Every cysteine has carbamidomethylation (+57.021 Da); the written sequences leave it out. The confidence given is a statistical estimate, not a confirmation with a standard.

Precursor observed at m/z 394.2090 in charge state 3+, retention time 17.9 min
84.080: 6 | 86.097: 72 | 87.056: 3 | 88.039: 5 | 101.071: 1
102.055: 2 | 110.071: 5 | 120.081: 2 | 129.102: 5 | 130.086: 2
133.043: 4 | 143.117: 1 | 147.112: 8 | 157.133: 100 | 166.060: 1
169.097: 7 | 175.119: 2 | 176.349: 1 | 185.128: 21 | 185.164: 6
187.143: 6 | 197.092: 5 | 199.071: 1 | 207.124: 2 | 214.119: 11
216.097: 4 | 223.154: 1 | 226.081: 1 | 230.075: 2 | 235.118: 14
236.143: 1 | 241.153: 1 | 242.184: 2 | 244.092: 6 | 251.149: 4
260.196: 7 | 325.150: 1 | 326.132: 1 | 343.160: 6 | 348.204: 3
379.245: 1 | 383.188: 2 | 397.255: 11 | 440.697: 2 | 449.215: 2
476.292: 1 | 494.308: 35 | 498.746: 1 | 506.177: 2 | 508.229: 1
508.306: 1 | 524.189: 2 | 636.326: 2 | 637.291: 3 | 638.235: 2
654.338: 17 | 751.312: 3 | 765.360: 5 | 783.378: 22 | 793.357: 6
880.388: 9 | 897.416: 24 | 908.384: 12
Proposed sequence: AIVNECPHLK
Estimated probability: 0.99
Chemical formula: C51H85N15O15S; Calculated mass: 1179.6070 Da; Error: -1.6 ppm; Backbone bonds with an ion: 8 of 9; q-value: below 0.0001; Source protein: Pyridoxal phosphate homeostasis protein (SMACR_09360, A0A8S8Z9W3); Taxon: Sordaria macrospora
What each peak is: 84.080 = imm(K-17) | 86.097 = imm(L/I) | 87.056 = imm(N) | 102.055 = imm(E) | 110.071 = imm(H) | 129.102 = y1-18 | 130.086 = y1-17 | 133.043 = imm(C(cam)) | 147.112 = y1 | 157.133 = a2 | 185.128 = b2 | 207.124 = PH-28 internal | 214.119 = VN internal | 216.097 = NE-28 internal | 223.154 = HL-28 internal | 226.081 = NE-18 internal | 235.118 = PH internal | 242.184 = y2-18 | 244.092 = NE internal | 251.149 = HL internal | 260.196 = y2 | 325.150 = VNE-18 internal | 343.160 = VNE internal | 348.204 = PHL internal | 379.245 = y3-18 | 383.188 = y6-18^2 | 397.255 = y3 | 440.697 = y7-17^2 | 449.215 = y7^2 | 494.308 = y4 | 498.746 = y8^2 | 508.229 = CPHL internal | 524.189 = ECPH internal | 654.338 = y5 | 783.378 = y6 | 880.388 = y7-17 | 897.416 = y7

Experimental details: Species: Sordaria macrospora. Sample conditions: strain: R19027 (wild type); genotype: wild type; genome: PRJNA391581; material: mycelium; time: 7 days; medium: BMM liquid medium; method: trypsin digestion, pH 8. Proteolysis was carried out with trypsin.